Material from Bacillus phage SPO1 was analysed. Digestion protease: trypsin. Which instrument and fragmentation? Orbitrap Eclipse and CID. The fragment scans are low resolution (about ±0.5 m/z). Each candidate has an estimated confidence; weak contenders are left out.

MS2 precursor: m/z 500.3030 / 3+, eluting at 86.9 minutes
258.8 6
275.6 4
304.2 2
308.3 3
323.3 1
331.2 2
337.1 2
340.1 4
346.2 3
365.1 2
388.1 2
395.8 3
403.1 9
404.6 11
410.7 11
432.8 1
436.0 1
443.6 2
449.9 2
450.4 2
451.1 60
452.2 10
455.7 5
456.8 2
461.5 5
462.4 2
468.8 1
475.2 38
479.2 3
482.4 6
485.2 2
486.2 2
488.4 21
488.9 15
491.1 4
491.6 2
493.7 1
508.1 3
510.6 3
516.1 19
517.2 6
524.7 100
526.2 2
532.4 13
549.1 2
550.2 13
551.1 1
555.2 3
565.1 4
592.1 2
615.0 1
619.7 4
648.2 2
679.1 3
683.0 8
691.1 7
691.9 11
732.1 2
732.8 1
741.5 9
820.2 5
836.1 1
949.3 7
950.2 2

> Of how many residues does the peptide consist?
Residues: 8.

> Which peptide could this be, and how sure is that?
[+304.2071]-VSTVEEVK[+304.2071]
Match confidence: 99%

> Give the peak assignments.
451.1 y1, 550.2 y2, 404.6 y4^2, 491.1 b2, 346.2 b4^2, 820.2 b5, 410.7 b5^2, 949.3 b6, 475.2 b6^2, 524.7 b7^2, 516.1 b7-H2O^2 or b7-NH3^2, 452.2 y1 iso1, 551.1 y2 iso1, 950.2 b6 iso1

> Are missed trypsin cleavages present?
None.

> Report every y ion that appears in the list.
y1, y2 and y4.

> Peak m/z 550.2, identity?
The ion y2 gives the peak at m/z 550.2; it corresponds to the last 2 residues (VK), charge 1+.